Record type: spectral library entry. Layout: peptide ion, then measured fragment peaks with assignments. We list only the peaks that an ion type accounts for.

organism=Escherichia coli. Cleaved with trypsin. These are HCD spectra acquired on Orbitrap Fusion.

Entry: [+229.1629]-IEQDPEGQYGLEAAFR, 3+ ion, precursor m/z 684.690
{120.0806, 12} = imm(F),
{136.0755, 25} = imm(Y),
{175.1187, 28} = y1,
{284.1237, 14} = internal-PEG,
{343.2602, 12} = b1,
{464.2613, 19} = y4,
{472.3025, 16} = b2,
{593.3037, 20} = y5,
{600.3613, 16} = b3,
{706.3868, 7} = y6,
{715.3878, 100} = b4,
{763.4086, 43} = y7,
{812.4432, 8} = b5,
{924.4622, 7} = b6-NH3,
{926.4718, 29} = y8,
{941.4818, 13} = b6,
{1111.5515, 10} = y10,
{1126.5597, 7} = b8,
{1127.5660, 8} = b8 13C
Posterior probability: 0.90

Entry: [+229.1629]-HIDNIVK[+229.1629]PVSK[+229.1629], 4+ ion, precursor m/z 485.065
{110.0711, 6} = imm(H),
{184.1210, 7} = b1^2,
{298.1765, 58} = b3^2,
{330.2208, 8} = y4^2,
{339.2402, 10} = a1,
{346.6846, 36} = b4-NH3^2,
{355.1979, 72} = b4^2,
{367.2350, 72} = b1,
{376.2816, 20} = y1,
{411.7399, 7} = b5^2,
{457.3394, 23} = internal-VK[+229.1629],
{463.3137, 58} = y2,
{480.3190, 15} = b2,
{508.8528, 100} = y5^2,
{558.3871, 66} = y6^2,
{562.3819, 19} = y3,
{570.4234, 5} = internal-IVK[+229.1629],
{595.3458, 31} = b3,
{614.9290, 9} = y7^2,
{639.9061, 12} = b7^2,
{659.4344, 84} = y4,
{671.9505, 8} = y8^2,
{681.3939, 5} = a4,
{692.3628, 5} = b4-NH3,
{709.3884, 68} = b4,
{794.4775, 5} = a5,
{822.4726, 11} = b5
Posterior probability: 0.99

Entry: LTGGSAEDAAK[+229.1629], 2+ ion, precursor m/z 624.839
{159.0762, 12} = internal-TG,
{184.0714, 9} = internal-GGS-H2O,
{187.1439, 25} = a2,
{197.1282, 10} = b2-H2O,
{198.0871, 7} = internal-TGG-H2O,
{201.0867, 8} = internal-AE,
{202.0820, 9} = internal-GGS,
{215.1388, 14} = b2,
{216.0976, 12} = internal-TGG,
{254.1497, 9} = b3-H2O,
{258.1083, 4} = internal-DAA,
{273.1192, 4} = internal-GGSA,
{303.1297, 8} = internal-TGGS,
{316.1136, 6} = internal-AED,
{329.1817, 4} = b4,
{376.2817, 79} = y1,
{447.3187, 84} = y2,
{469.2401, 4} = b6-H2O,
{518.3558, 100} = y3,
{615.3720, 4} = y4-H2O,
{633.3825, 97} = y4,
{744.4142, 18} = y5-H2O,
{762.4246, 66} = y5,
{833.4619, 41} = y6,
{920.4934, 18} = y7,
{977.5146, 11} = y8,
{1016.5250, 5} = y9-H2O,
{1034.5356, 34} = y9,
{1135.5824, 5} = y10
Posterior probability: 0.99

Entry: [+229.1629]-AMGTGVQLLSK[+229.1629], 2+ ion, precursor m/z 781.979
{273.2188, 44} = a1,
{301.2136, 76} = b1,
{376.2812, 100} = y1,
{432.2531, 56} = b2,
{463.3140, 89} = y2,
{576.3984, 48} = y3,
{647.3472, 42} = b5,
{746.4129, 55} = b6,
{772.9752, 49} = precursor-H2O^2,
{874.4721, 80} = b7,
{973.6277, 42} = y7,
{987.5468, 38} = b8,
{1262.7458, 39} = y10
Posterior probability: 0.99